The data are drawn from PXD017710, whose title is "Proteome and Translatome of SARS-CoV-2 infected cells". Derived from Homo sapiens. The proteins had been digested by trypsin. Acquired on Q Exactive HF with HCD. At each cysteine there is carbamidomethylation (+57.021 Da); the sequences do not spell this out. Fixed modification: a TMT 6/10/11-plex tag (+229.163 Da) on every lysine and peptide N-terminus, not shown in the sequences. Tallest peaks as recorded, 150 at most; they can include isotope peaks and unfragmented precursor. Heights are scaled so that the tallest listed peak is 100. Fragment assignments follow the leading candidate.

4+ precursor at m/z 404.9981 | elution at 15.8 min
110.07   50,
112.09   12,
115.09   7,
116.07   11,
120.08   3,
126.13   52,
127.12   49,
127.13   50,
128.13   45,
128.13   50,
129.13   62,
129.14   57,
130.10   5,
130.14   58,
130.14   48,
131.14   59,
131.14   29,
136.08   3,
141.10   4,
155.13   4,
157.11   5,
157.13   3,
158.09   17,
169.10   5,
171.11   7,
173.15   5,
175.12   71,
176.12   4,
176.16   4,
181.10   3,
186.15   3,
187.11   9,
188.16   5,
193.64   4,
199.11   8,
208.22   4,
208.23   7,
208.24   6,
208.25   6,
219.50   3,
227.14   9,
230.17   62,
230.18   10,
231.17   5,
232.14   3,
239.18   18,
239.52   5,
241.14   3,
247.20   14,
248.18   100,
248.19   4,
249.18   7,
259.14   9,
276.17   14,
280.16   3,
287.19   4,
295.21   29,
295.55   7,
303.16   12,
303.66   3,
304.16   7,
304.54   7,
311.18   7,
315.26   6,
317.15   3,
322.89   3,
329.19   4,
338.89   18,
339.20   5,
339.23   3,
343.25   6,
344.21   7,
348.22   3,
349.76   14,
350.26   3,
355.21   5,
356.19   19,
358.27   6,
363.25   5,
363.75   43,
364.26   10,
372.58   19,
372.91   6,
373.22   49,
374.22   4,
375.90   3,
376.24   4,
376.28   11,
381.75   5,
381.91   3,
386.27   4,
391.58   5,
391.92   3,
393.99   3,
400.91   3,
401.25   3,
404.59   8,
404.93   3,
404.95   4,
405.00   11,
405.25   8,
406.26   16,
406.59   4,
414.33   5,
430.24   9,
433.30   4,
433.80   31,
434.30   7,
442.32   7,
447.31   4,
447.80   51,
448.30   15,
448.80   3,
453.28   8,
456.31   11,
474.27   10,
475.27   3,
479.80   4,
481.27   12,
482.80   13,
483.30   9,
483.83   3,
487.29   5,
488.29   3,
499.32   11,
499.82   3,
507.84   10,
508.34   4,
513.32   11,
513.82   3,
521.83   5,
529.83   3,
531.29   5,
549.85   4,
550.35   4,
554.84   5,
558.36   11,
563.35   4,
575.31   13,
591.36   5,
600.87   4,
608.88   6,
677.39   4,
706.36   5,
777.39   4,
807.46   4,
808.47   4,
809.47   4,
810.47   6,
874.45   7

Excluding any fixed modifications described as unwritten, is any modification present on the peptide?
No, there is none to report.

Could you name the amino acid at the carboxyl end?
Arginine (R)

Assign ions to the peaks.
R-NH3 immonium at 112.09, reporter at 126.13, reporter at 127.12, reporter at 127.13, reporter at 128.13, reporter at 128.13, reporter at 129.13, reporter at 129.14, reporter at 130.14, reporter at 130.14, reporter at 131.14, reporter at 131.14, y1-H2O at 157.11, y1-NH3 at 158.09, y1 at 175.12, y1 M+1 at 176.12, y3++ at 187.11, b1++ at 193.64, intact tag at 230.17, intact tag M+1 at 231.17, y2-NH3 at 259.14, y2 at 276.17, b4+++ at 304.54, b5+++ at 348.22, y3-H2O at 355.21, y3-NH3 at 356.19, b2-NH3++ at 363.75, b2-NH3++ M+1 at 364.26, y3 at 373.22, y3 M+1 at 374.22, b6+++ at 381.91, b1 at 386.27, precursor++++ at 405.00, precursor++++ M+1 at 405.25, b4-H2O++ at 447.31, b4-NH3++ at 447.80, b4-NH3++ M+1 at 448.30, b4-NH3++ M+2 at 448.80, b4++ at 456.31, y4 at 474.27, y4 M+1 at 475.27, b5-NH3++ at 513.32, b5-NH3++ M+1 at 513.82, b5++ at 521.83, b6-H2O++ at 563.35, y5 at 575.31, y6 at 706.36, y7 at 777.39, y8 at 874.45

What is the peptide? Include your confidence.
RKPAMTTPTR (confident)

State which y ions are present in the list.
y1, y2, y3, y4, y5, y6, y7 and y8.

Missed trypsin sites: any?
The missed-cleavage count is 1, with no cut after R1.

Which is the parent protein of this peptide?
Protein SCAF11 (SCAF11, Q99590), residues 312 to 321.